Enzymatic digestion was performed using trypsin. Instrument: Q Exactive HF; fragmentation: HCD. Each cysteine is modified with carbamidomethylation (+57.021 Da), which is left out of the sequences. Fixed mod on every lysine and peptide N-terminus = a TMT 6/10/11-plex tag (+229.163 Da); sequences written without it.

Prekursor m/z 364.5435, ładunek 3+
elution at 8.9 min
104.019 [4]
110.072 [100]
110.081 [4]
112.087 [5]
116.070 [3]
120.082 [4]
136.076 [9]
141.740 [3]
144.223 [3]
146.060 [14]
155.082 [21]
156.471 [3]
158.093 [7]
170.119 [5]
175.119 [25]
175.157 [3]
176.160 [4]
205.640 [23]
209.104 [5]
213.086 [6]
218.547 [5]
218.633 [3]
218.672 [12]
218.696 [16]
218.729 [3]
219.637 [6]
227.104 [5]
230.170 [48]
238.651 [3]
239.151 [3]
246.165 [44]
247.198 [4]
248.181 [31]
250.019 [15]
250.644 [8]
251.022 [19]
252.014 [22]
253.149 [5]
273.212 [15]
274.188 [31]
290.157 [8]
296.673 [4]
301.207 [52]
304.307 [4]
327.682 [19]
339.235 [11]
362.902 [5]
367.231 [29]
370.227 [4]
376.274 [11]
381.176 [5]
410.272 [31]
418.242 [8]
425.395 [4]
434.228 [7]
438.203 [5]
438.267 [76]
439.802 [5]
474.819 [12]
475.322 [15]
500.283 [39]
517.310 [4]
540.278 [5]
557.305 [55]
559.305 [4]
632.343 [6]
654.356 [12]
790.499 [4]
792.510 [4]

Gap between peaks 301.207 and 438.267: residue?
The difference is 137.060, which corresponds to histidine (H), residue mass 137.059.

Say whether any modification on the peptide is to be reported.
None.

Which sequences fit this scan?
  AHPGPEVR (99%)

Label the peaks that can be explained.
imm H at 110.072, imm R-NH3 at 112.087, internal PG at 155.082, y1-NH3 at 158.093, y1 at 175.119, b2^2 at 219.637, internal PE at 227.104, whole tag at 230.170, y4^2 at 250.644, a1 at 273.212, y2 at 274.188, b4^2 at 296.673, b1 at 301.207, y6^2 at 327.682, internal PGPE at 381.176, a2 at 410.272, b2 at 438.267, y4 at 500.283, b3-H2O at 517.310, y5-NH3 at 540.278, y5 at 557.305, y6 at 654.356